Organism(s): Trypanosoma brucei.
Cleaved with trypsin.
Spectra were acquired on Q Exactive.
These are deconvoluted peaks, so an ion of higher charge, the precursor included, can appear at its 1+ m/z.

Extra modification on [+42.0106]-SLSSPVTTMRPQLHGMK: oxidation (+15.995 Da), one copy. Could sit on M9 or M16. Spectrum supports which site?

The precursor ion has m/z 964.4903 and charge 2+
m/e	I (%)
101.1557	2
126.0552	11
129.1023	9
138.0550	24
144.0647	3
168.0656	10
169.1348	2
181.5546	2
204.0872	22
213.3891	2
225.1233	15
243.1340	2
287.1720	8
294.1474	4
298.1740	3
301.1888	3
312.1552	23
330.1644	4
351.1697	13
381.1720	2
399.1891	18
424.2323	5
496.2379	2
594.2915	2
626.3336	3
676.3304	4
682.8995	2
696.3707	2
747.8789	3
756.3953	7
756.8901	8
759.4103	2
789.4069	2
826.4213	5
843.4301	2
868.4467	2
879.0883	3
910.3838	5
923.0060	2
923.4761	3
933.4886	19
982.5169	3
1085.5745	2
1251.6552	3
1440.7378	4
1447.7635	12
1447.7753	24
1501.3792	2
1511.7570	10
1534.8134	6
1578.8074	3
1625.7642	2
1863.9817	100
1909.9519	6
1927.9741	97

Position of the modification: M16. Written out: [+42.0106]-SLSSPVTTMRPQLHGM[+15.9949]K. M16 fits y3 at 351.1697, y7 at 826.4213 and b13 at 1440.7378; the alternative, M9, fails to.

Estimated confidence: high
Labelled peaks: 129.10 y1-H2O, 225.12 b2-H2O, 243.13 b2, 287.17 y3-CH4SO, 294.15 y2, 298.17 internal-PVT, 312.16 b3-H2O, 330.16 b3, 351.17 y3, 399.19 b4-H2O, 424.23 y4-CH4SO, 496.24 b5-H2O, 747.88 y13-NH3++, 756.40 y13++, 756.89 y13++ isotope, 789.41 b14++, 826.42 y7, 843.43 y15++, 982.52 y8, 1251.66 y11-CH4SO, 1440.74 b13, 1447.78 y13-CH4SO, 1511.76 y13, 1534.81 y14-CH4SO, 1927.97 precursor